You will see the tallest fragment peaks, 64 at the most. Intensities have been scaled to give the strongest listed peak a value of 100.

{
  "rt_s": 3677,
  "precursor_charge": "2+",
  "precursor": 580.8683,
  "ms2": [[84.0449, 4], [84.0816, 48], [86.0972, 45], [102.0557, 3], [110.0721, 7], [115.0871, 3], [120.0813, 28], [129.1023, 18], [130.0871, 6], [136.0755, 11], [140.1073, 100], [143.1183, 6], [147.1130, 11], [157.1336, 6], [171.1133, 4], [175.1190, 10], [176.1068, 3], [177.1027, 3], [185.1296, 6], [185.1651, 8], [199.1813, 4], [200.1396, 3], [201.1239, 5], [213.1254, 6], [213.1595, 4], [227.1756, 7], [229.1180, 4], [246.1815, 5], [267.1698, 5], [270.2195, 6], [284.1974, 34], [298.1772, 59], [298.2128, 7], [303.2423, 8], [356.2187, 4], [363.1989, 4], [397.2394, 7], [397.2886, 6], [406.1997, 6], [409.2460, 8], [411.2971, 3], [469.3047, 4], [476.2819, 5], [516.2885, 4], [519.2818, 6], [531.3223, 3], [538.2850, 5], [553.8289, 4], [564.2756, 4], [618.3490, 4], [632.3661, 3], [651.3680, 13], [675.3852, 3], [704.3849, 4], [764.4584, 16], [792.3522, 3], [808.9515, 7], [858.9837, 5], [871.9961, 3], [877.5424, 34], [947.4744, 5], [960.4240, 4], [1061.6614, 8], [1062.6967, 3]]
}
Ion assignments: imm K-NH3 (84.08); imm L/I (86.10); y7 (877.54); b2 (284.20); y1-H2O (129.10); y6 (764.46); y5 (651.37); y1 (147.11); imm Y (136.08); y8 (1061.66); y3 (409.25); y1-NH3 (130.09); int(LEY) (406.20); int(ILEY) (519.28); y4 (538.29); b2-NH3 (267.17); y2 (246.18); int(ILE) (356.22); imm E-H2O (84.04); int(LILE) (469.30); imm E (102.06); int(K(prop)LI) (411.30)
Interpretation: VK(prop)LILEYVK
ID confidence: very likely
Modified residues: propionylation on K2
Calculated monoisotopic mass: 1159.7216 Da
Error: +0.3 ppm
Intensity explained: 44%
Bonds covered: 8 of 8
Measured neutral mass: 1159.722 Da

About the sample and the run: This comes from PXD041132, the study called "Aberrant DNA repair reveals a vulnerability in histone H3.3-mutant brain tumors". Material from Homo sapiens was analysed. Conditions of this sample: strain: U2OS; material: cells (histone gel bands from total extract). enzyme=trypsin. Tandem mass spectra were obtained on Q Exactive HF by means of HCD fragmentation.